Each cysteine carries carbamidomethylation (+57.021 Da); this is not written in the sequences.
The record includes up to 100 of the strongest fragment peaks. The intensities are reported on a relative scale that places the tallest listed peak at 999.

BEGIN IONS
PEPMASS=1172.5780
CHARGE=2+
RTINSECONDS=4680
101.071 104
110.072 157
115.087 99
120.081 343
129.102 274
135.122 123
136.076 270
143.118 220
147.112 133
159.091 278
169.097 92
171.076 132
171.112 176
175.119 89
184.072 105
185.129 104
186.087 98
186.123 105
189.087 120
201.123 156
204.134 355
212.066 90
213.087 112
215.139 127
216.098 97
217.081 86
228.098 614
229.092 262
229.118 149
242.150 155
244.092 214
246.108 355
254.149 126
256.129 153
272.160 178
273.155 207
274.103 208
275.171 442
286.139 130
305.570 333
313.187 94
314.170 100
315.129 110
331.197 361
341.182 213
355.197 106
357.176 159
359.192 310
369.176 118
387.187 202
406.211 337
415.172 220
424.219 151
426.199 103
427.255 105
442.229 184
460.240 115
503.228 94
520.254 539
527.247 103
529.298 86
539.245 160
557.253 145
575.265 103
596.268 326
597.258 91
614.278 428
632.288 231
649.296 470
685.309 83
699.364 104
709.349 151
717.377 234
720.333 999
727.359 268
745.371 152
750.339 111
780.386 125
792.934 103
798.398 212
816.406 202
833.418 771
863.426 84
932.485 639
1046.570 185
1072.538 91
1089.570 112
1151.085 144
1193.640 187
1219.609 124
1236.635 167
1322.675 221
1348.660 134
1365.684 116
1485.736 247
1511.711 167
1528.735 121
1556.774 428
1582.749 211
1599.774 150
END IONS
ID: STGLTDGIAYEFR(+0.98)VIAENMAGK
Estimated confidence: strong
Mass error: -0.1 ppm
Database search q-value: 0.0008
Order taken from the database: S1-T2
Assignments:
Imm-F: 120.081
y1-H2O: 129.102
Imm-Y: 136.076
int GL-CO: 143.118
y1: 147.112
b2-H2O: 171.076
int GL: 171.112
int IA: 185.129
y2-H2O: 186.123
b2: 189.087
y2: 204.134
int LT: 215.139
int EN-CO: 216.098
int TD: 217.081
b3-H2O: 228.098
int GIA: 242.150
int EN: 244.092
b3: 246.108
int TGL-H2O: 254.149
int TGL: 272.160
int TDG: 274.103
y3: 275.171
int DGI: 286.139
int IAE: 314.170
int AEN: 315.129
a4: 331.197
b4-H2O: 341.182
int DGIA: 357.176
b4: 359.192
int GLTD: 387.187
y4: 406.211
b5-H2O: 442.229
b5: 460.240
y5-NH3: 503.228
y5: 520.254
b6-H2O: 557.253
b6: 575.265
b7-H2O: 614.278
b7: 632.288
y6: 649.296
a8: 717.377
y7: 720.333
b8-H2O: 727.359
b8: 745.371
b9-H2O: 798.398
b9: 816.406
y8: 833.418
y9: 932.485
y10-NH3: 1072.538
y10: 1089.570
y11-NH3: 1219.609
y11: 1236.635
y12-NH3: 1348.660
y12: 1365.684
y13: 1528.735
y14-NH3: 1582.749
y14: 1599.774

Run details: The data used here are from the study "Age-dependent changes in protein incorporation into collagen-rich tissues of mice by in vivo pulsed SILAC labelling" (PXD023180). Sample species: Mus musculus. Sample details: treatment: pulsed SILAC heavy lysine diet. Protein digestion was performed with trypsin. Spectra were acquired by HCD fragmentation.